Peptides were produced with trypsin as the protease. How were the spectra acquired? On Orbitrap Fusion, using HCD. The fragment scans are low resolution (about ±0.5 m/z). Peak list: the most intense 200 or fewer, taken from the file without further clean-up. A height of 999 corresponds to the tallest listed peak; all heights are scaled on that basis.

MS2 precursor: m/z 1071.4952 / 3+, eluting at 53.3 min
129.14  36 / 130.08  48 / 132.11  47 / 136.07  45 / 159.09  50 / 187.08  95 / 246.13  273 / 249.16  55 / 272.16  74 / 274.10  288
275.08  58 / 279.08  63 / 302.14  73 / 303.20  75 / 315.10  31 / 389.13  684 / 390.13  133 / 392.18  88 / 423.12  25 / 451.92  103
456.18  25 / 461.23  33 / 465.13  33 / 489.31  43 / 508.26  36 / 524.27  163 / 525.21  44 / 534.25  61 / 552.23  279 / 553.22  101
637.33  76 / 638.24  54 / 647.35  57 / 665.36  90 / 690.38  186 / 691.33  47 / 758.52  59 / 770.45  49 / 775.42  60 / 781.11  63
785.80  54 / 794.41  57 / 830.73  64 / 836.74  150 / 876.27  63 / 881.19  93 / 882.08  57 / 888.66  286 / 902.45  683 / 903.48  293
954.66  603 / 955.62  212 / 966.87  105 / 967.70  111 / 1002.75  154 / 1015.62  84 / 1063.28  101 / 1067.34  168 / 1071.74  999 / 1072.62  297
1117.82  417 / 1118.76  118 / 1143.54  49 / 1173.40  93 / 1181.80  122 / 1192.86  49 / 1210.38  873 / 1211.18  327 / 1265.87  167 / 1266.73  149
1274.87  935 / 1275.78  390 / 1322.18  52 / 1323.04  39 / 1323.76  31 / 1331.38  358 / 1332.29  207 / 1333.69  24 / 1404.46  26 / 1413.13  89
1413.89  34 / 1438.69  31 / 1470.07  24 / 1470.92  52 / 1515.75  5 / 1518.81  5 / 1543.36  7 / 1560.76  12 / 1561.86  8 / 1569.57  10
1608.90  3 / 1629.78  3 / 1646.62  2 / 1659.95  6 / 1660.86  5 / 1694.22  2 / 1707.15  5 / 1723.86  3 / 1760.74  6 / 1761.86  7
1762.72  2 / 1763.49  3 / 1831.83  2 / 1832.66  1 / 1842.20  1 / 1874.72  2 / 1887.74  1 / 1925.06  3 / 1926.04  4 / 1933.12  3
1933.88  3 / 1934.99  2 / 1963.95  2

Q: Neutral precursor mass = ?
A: Result 3211.464 Da; calc: (m/z − 1.00728) × 3.

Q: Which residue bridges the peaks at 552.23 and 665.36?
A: Measured gap 113.13 versus residue mass 113.08: a match to leucine or isoleucine (L/I).

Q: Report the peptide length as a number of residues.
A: 29 residues long.

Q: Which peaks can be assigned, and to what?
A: 303.20 = y2; 489.31 = y4; 302.14 = y5++; 690.38 = y6; 902.45 = y8; 451.92 = y8++; 1015.62 = y9; 508.26 = y9++; 1143.54 = y10; 1560.76 = y14; 781.11 = y14++; 881.19 = y16++; 966.87 = y18++; 1002.75 = y19++; 1067.34 = y20++; 1117.82 = y21++; 1181.80 = y22++; 1210.38 = y23++; 1274.87 = y24++; 1331.38 = y25++; 1413.13 = y26++; 1470.07 = y27++; 274.10 = b2; 389.13 = b3; 552.23 = b4; 665.36 = b5; 794.41 = b6; 129.14 = y1-H2O; 130.08 = y1-NH3; 1265.87 = y24-H2O++; 1322.18 = y25-H2O++; 534.25 = b4-H2O; 647.35 = b5-H2O; 246.13 = a2; 524.27 = a4; 637.33 = a5; 136.07 = imm Y; 159.09 = imm W; 390.13 = b3 iso1; 553.22 = b4 iso1; 691.33 = y6 iso1; 903.48 = y8 iso1; 1561.86 = y14 iso1

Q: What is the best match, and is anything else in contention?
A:
1. SWDYIEGQTEATATVNSESQIPDSNGERK, confident

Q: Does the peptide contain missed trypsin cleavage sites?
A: 1, C-terminal to R28.

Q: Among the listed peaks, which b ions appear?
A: b2, b3, b4, b5 and b6.

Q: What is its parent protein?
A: Rho GTPase-activating protein 21 (Arhgap21, Q6DFV3), residues 490 to 518.